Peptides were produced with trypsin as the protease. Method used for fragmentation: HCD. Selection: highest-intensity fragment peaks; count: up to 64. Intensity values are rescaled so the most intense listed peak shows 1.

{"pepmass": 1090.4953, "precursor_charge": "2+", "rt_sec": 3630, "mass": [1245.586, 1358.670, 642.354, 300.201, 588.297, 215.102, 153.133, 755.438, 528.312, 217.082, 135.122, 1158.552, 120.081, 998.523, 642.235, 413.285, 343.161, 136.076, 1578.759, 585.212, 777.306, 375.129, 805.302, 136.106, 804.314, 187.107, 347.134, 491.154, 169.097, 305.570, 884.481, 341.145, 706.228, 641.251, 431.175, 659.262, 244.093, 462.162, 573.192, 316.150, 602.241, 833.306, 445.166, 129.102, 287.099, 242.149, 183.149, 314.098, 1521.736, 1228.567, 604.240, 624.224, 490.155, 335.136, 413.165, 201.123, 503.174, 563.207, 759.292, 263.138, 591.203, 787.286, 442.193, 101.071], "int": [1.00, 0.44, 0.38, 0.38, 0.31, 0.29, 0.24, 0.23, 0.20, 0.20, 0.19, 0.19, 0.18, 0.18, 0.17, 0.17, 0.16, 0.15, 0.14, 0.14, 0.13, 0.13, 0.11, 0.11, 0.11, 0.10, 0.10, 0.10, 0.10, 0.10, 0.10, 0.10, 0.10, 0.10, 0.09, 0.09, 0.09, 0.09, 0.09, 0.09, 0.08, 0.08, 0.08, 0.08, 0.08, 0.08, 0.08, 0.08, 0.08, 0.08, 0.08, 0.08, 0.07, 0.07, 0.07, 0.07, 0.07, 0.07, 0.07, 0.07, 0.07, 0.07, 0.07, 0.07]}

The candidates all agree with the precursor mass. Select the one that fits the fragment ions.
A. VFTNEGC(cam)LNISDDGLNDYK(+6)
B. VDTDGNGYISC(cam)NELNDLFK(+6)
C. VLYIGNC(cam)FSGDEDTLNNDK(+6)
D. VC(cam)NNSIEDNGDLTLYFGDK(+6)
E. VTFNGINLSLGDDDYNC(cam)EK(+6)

VDTDGNGYISC(cam)NELNDLFK(+6), candidate B. Matched b and y ions stand at 1 for A, 18 for B, 1 for C, 1 for D and 2 for E.

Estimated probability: 0.99
Annotated peaks: 120.081 -> immonium F; 135.122 -> y1-H2O+; 136.076 -> immonium Y; 136.106 -> y1-NH3+; 153.133 -> y1+; 187.107 -> a2+; 201.123 -> int IS; 215.102 -> b2+; 217.082 -> int DT; 244.093 -> int NE; 287.099 -> int DGN; 300.201 -> y2+; 316.150 -> b3+; 335.136 -> int NGY; 343.161 -> int LND; 413.165 -> b4-H2O+; 413.285 -> y3+; 431.175 -> b4+; 491.154 -> int SC(cam)NE; 528.312 -> y4+; 585.212 -> b6-NH3+; 602.241 -> b6+; 641.251 -> b7-H2O+; 642.235 -> b7-NH3+; 642.354 -> y5+; 659.262 -> b7+; 755.438 -> y6+; 804.314 -> b8-H2O+; 805.302 -> b8-NH3+; 884.481 -> y7+; 998.523 -> y8+; 1158.552 -> y9+; 1228.567 -> y10-NH3+; 1245.586 -> y10+; 1358.670 -> y11+; 1521.736 -> y12+; 1578.759 -> y13+